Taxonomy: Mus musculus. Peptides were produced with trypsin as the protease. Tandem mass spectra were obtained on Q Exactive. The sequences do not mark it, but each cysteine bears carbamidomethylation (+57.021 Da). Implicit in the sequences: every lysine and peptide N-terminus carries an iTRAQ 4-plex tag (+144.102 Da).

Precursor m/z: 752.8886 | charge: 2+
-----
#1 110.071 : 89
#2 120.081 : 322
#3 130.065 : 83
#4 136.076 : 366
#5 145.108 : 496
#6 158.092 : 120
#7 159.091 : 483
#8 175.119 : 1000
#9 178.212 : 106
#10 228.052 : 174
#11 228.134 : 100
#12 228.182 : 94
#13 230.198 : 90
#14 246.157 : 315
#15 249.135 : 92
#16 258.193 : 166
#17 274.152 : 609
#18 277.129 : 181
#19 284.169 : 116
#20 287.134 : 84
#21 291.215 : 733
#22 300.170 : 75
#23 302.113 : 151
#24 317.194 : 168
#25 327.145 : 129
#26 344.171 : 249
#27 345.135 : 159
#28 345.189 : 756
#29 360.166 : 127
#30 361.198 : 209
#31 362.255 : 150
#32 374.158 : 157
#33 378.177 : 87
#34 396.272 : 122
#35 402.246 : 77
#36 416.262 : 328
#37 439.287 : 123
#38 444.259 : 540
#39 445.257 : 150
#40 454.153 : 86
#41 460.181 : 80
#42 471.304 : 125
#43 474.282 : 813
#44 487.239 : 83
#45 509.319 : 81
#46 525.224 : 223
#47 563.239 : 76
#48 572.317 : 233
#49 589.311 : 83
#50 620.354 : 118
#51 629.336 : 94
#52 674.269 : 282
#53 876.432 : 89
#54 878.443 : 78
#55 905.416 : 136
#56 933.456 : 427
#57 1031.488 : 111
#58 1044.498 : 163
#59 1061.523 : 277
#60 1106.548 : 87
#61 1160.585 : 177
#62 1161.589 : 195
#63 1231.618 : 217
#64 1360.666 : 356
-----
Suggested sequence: EAVQGTWDLWR 0.99
Calculated mass: 1503.7592 Da | Precursor error: +2.3 ppm | Matched intensity: 61% | Cleavages seen: 9 of 10 | Protein match: Serum amyloid A-4 protein (Saa4, P31532) | Residues: 27-37 | Organism: Mus musculus
Ions assigned:
-----
#1 110.071 : 89 [n/a]
#2 120.081 : 322 [n/a]
#3 130.065 : 83 [n/a]
#4 136.076 : 366 [n/a]
#5 145.108 : 496 [intact tag]
#6 158.092 : 120 [y1-NH3]
#7 159.091 : 483 [imm W]
#8 175.119 : 1000 [y1]
#9 178.212 : 106 [n/a]
#10 228.052 : 174 [n/a]
#11 228.134 : 100 [internal VQ]
#12 228.182 : 94 [n/a]
#13 230.198 : 90 [n/a]
#14 246.157 : 315 [a1]
#15 249.135 : 92 [n/a]
#16 258.193 : 166 [n/a]
#17 274.152 : 609 [b1]
#18 277.129 : 181 [n/a]
#19 284.169 : 116 [n/a]
#20 287.134 : 84 [internal QGT]
#21 291.215 : 733 [n/a]
#22 300.170 : 75 [internal LW]
#23 302.113 : 151 [internal WD]
#24 317.194 : 168 [a2]
#25 327.145 : 129 [n/a]
#26 344.171 : 249 [y2-NH3]
#27 345.135 : 159 [n/a]
#28 345.189 : 756 [b2]
#29 360.166 : 127 [n/a]
#30 361.198 : 209 [y2]
#31 362.255 : 150 [n/a]
#32 374.158 : 157 [n/a]
#33 378.177 : 87 [n/a]
#34 396.272 : 122 [n/a]
#35 402.246 : 77 [n/a]
#36 416.262 : 328 [a3]
#37 439.287 : 123 [n/a]
#38 444.259 : 540 [b3]
#39 445.257 : 150 [n/a]
#40 454.153 : 86 [n/a]
#41 460.181 : 80 [internal GTWD]
#42 471.304 : 125 [n/a]
#43 474.282 : 813 [y3]
#44 487.239 : 83 [n/a]
#45 509.319 : 81 [n/a]
#46 525.224 : 223 [n/a]
#47 563.239 : 76 [n/a]
#48 572.317 : 233 [b4]
#49 589.311 : 83 [y4]
#50 620.354 : 118 [n/a]
#51 629.336 : 94 [b5]
#52 674.269 : 282 [n/a]
#53 876.432 : 89 [y6]
#54 878.443 : 78 [n/a]
#55 905.416 : 136 [n/a]
#56 933.456 : 427 [y7]
#57 1031.488 : 111 [b8]
#58 1044.498 : 163 [y8-NH3]
#59 1061.523 : 277 [y8]
#60 1106.548 : 87 [n/a]
#61 1160.585 : 177 [y9]
#62 1161.589 : 195 [y9 iso1]
#63 1231.618 : 217 [y10]
#64 1360.666 : 356 [n/a]
-----